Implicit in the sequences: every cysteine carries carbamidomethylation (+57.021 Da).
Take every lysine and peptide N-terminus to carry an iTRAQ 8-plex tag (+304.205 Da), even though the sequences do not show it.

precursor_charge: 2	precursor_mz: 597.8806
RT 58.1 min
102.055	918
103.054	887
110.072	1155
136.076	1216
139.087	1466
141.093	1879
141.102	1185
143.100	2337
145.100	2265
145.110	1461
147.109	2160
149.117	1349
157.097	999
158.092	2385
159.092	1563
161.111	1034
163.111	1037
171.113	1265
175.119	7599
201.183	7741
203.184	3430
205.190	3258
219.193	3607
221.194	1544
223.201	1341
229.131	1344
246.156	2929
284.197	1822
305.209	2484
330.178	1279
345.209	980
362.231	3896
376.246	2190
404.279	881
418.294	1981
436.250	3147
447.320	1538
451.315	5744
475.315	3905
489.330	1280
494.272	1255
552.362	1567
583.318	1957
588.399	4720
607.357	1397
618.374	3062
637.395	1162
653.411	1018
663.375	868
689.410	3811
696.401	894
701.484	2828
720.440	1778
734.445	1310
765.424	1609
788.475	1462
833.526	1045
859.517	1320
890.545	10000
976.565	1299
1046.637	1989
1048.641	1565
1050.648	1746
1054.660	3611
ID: GLLLFTAR (very high, 99%)
Formula: C49[13C]7H95N14[15N]O13
Precursor mass error: +2.3 ppm
Share of listed intensity explained: 26%
Cleavages seen: 6 of 7
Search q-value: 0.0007
Taxon: Homo sapiens
Matched peaks: 158.092 = y1-17, 175.119 = y1, 229.131 = y2-17, 246.156 = y2, 330.178 = y3-17, 362.231 = b1, 447.320 = a2, 475.315 = b2, 494.272 = y4, 588.399 = b3, 607.357 = y5, 701.484 = b4, 720.440 = y6, 833.526 = y7
Likely interfering peptide: AIEAVAISPWK (3+), giving 451.315 = y1, 489.330 = b2, 618.374 = b3, 637.395 = y2, 689.410 = b4, 734.445 = y3, 859.517 = b6

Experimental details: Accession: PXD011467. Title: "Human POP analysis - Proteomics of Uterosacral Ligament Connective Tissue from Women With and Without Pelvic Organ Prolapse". The origin of the sample is Homo sapiens. Recorded for this sample: material: uterosacral ligament connective tissue. Proteins were subjected to digestion with trypsin. Source instrument: Q Exactive.